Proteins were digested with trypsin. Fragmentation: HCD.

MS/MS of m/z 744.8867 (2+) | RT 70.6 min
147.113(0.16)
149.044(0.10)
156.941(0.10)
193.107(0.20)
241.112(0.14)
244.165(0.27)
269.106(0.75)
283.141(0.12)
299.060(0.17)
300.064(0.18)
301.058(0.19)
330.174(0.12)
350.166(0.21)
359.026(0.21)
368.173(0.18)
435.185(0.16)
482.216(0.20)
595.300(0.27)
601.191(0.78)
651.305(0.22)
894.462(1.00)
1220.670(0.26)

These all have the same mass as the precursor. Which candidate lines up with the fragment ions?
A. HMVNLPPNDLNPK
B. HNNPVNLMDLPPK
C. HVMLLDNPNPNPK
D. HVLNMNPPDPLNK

Answer: A (HMVNLPPNDLNPK). b and y ions with a match: 8 for A, 2 for B, 3 for C and 3 for D.

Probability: 99%
Peak assignments: y1 147.11 | a2 241.11 | y2 244.17 | b2 269.11 | b3-H2O 350.17 | b3 368.17 | b4 482.22 | b5 595.30 | int. PPNDLN 651.31 | y8 894.46 | y11 1220.67